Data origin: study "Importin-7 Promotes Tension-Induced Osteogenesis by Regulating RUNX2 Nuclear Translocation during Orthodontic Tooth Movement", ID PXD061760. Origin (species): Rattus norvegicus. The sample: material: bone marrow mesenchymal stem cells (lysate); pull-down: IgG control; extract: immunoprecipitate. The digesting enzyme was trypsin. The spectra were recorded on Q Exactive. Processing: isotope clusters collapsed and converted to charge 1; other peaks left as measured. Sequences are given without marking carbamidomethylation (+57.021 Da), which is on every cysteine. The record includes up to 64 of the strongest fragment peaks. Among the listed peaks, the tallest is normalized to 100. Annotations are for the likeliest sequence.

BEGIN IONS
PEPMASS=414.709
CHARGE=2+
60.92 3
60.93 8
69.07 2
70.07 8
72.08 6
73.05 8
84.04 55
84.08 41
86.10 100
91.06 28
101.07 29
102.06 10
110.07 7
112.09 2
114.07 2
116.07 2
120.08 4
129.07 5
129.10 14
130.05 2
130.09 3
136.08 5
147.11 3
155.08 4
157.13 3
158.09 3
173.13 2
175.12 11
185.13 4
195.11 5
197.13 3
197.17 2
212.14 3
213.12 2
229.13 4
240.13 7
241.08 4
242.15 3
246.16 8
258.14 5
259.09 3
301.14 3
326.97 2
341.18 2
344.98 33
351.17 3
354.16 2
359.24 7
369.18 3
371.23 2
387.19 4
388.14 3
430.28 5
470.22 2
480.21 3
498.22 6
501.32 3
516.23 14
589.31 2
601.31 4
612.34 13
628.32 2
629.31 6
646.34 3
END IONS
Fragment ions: 116.07 = y1, 213.12 = y2, 341.18 = y3, 258.14 = b2, 387.19 = b3, 195.11 = y2-H2O, 240.13 = b2-H2O, 369.18 = b3-H2O, 470.22 = b4-H2O, 70.07 = imm(P), 84.04 = imm(E-H2O), 84.08 = imm(K-NH3), 101.07 = imm(Q), 102.06 = imm(E)
Candidates:
* KEETQPP: 0.50